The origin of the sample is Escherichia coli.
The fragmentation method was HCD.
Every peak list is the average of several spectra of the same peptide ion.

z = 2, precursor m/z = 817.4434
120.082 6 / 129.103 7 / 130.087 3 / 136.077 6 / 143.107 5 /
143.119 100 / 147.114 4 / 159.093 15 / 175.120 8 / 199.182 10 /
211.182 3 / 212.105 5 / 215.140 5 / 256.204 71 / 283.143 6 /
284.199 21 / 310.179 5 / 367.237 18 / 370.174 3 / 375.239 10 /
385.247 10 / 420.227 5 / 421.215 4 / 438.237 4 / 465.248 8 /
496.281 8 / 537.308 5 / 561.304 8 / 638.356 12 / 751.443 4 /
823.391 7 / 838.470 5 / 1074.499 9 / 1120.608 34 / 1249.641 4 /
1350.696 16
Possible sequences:
#1 [+57.0215]-ILTEPNASITVQYK (0.99)
Modifications: carbamidomethylation on the N-terminus
Chemical formula: C73H120N18O24
Calculated monoisotopic mass: 1632.8723 Da
Intensity explained: 80%
Organism: Escherichia coli
Interpreted peaks: 129.103 y1-H2O | 130.087 y1-NH3 | 136.077 immonium Y | 143.119 a1 | 147.114 y1 | 212.105 internal-PN | 215.140 internal-LT | 256.204 a2 | 283.143 internal-PNA | 284.199 b2 | 310.179 y2 | 367.237 b3-H2O | 370.174 internal-PNAS | 385.247 b3 | 420.227 y3-H2O | 421.215 y3-NH3 | 438.237 y3 | 496.281 b4-H2O | 537.308 y4 | 638.356 y5 | 751.443 y6 | 838.470 y7 | 1120.608 y10 | 1249.641 y11 | 1350.696 y12